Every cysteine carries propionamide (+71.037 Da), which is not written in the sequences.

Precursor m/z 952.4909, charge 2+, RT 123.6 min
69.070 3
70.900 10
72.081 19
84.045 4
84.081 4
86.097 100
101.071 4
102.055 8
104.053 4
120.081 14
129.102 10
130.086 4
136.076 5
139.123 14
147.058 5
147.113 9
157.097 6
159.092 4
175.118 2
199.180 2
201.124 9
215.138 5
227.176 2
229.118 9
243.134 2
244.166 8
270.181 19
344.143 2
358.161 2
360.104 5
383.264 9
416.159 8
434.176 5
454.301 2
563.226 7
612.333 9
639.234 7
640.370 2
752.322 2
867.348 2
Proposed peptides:
  [Carbamyl]-LILADALCYAHTFNPK (uncertain)
Measured neutral mass: 1902.967 Da
Annotated peaks:
m/z 86.097: immonium L/I
m/z 270.181: b2
m/z 120.081: immonium F
m/z 129.102: a1
m/z 147.113: y1
m/z 383.264: b3
m/z 244.166: y2
m/z 157.097: b1
m/z 136.076: immonium Y
m/z 84.081: immonium K-NH3
m/z 130.086: y1-NH3
m/z 454.301: b4
m/z 640.370: b6
m/z 227.176: IL internal
m/z 199.180: IL-CO internal

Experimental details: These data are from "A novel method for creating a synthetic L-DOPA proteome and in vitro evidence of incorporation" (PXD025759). The sample analysed here came from Homo sapiens. Sample conditions: strain: SH-SY5Y; material: cell lysate tryptic digest (pooled, untreated cells); treatment: none (unconverted control digest); dose: none. The digest was prepared with trypsin. Instrument: Q Exactive.